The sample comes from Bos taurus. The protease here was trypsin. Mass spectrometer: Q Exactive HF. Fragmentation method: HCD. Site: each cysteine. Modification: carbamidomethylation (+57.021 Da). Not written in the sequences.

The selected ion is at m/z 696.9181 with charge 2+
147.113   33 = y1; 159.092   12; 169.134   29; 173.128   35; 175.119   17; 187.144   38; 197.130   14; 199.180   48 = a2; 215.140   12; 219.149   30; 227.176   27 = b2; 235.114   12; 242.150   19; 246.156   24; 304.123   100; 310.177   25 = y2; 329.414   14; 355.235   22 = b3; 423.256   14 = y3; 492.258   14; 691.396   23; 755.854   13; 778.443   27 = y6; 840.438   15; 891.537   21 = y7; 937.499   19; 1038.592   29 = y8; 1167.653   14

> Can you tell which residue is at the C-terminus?
Lysine, i.e. K.

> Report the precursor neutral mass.
The neutral mass is 1391.822 Da, from (m/z − 1.00728) × 2.

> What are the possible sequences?
LLQFIQNIIYK
Chance of being right: 99%

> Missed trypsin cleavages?
It has none.

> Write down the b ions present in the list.
b2 and b3.